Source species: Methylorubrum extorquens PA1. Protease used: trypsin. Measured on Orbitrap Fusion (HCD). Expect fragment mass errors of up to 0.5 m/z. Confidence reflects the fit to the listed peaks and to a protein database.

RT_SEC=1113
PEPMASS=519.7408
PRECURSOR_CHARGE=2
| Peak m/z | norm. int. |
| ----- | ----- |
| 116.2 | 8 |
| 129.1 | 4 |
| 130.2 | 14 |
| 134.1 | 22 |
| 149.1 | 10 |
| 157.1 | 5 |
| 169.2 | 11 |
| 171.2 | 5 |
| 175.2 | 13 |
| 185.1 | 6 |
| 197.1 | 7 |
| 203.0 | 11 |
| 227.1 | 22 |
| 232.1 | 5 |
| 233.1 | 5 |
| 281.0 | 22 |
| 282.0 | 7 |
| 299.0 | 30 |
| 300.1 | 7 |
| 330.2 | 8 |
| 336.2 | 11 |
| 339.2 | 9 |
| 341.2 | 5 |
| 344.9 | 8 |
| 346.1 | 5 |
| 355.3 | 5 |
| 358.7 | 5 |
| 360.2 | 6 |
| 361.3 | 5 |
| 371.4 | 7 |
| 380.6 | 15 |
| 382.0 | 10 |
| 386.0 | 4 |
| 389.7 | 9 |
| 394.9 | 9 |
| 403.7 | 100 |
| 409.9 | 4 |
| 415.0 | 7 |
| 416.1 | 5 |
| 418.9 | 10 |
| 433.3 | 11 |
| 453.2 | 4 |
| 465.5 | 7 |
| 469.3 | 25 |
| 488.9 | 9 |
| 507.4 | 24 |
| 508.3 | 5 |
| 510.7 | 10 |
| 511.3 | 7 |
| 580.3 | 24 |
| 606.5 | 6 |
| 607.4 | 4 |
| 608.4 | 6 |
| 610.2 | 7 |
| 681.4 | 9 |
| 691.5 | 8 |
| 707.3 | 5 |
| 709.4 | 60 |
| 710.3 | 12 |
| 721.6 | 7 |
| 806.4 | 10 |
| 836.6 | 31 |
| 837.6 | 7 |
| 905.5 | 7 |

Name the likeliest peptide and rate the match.
VVHEDEPVD
Confidence: very high

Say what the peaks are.
y1: 134.1
y3: 330.2
b3: 336.2
b5: 580.3
b6: 709.4
b7: 806.4
b7²⁺: 403.7
b8: 905.5
b6-H2O: 691.5
a2: 171.2
a6: 681.4
parent-H2O²⁺: 510.7
b6 13C: 710.3

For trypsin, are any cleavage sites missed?
Zero missed sites.

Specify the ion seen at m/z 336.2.
That's b3 at m/z 336.2, in other words the first 3 residues (VVH), charge 1+.

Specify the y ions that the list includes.
y1 and y3.

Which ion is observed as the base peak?
m/z 403.7 is assigned as b7²⁺, that is, the first 7 residues (VVHEDEP), charge 2+.